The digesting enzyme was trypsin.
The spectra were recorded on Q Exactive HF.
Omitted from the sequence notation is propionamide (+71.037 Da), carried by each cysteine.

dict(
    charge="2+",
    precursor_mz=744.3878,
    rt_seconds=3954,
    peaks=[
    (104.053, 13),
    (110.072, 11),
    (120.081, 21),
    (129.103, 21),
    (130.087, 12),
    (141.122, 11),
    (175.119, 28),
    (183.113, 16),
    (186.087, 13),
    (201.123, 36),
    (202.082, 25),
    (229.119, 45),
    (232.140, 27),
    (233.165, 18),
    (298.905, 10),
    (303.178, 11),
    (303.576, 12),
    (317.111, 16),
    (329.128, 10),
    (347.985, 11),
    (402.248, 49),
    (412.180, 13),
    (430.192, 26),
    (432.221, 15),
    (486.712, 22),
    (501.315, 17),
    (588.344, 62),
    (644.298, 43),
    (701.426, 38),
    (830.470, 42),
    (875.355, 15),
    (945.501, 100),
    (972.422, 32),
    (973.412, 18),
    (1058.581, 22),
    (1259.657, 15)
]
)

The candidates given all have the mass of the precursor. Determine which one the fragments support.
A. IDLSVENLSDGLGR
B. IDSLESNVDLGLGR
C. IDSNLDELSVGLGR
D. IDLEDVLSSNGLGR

Option C, IDSNLDELSVGLGR. Matched b and y ions: 5 for A, 5 for B, 12 for C and 5 for D.

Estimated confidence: high, 99%
Explained peaks:
945.501  y9
588.344  y6
402.248  y4
229.119  b2
830.470  y8
701.426  y7
201.123  a2
175.119  y1
232.140  y2
430.192  b4
202.082  internal SN
1058.581  y10
501.315  y5
317.111  internal DSN
1259.657  y12
412.180  b4-H2O